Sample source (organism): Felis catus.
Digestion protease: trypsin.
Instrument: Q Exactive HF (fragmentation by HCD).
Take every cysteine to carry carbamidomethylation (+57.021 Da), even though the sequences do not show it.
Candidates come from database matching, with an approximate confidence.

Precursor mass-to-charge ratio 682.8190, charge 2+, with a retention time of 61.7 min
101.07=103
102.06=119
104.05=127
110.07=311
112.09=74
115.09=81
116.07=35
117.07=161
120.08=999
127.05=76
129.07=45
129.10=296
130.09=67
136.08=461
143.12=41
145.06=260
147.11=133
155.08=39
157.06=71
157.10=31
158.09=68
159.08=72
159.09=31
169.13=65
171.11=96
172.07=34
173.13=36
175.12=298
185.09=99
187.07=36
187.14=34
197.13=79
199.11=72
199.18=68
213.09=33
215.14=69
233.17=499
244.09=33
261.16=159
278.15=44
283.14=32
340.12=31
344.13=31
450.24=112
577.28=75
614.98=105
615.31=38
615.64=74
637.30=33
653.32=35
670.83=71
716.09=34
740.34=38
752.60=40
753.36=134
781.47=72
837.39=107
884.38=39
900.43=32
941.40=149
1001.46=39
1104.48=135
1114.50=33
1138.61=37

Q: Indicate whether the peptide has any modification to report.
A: None.

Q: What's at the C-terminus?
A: Residue: lysine (K).

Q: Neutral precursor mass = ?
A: 1363.623 Da = 2 × (m/z − 1.00728).

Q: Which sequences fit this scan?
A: LFYGMSSETAMK
Probability correct: 99%
Lower-ranked matches: n/a

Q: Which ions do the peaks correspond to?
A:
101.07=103 unknown
102.06=119 imm E
104.05=127 imm M
110.07=311 unknown
112.09=74 unknown
115.09=81 unknown
116.07=35 unknown
117.07=161 unknown
120.08=999 imm F
127.05=76 unknown
129.07=45 unknown
129.10=296 y1-H2O
130.09=67 y1-NH3
136.08=461 imm Y
143.12=41 unknown
145.06=260 unknown
147.11=133 y1
155.08=39 unknown
157.06=71 unknown
157.10=31 unknown
158.09=68 unknown
159.08=72 unknown
159.09=31 unknown
169.13=65 unknown
171.11=96 unknown
172.07=34 unknown
173.13=36 unknown
175.12=298 unknown
185.09=99 unknown
187.07=36 unknown
187.14=34 unknown
197.13=79 unknown
199.11=72 unknown
199.18=68 unknown
213.09=33 unknown
215.14=69 unknown
233.17=499 a2
244.09=33 unknown
261.16=159 b2
278.15=44 y2
283.14=32 unknown
340.12=31 unknown
344.13=31 unknown
450.24=112 y4
577.28=75 unknown
614.98=105 unknown
615.31=38 unknown
615.64=74 unknown
637.30=33 unknown
653.32=35 unknown
670.83=71 unknown
716.09=34 unknown
740.34=38 unknown
752.60=40 unknown
753.36=134 y7
781.47=72 unknown
837.39=107 unknown
884.38=39 y8
900.43=32 unknown
941.40=149 y9
1001.46=39 unknown
1104.48=135 y10
1114.50=33 unknown
1138.61=37 unknown

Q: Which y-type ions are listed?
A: y1, y2, y4, y7, y8, y9 and y10.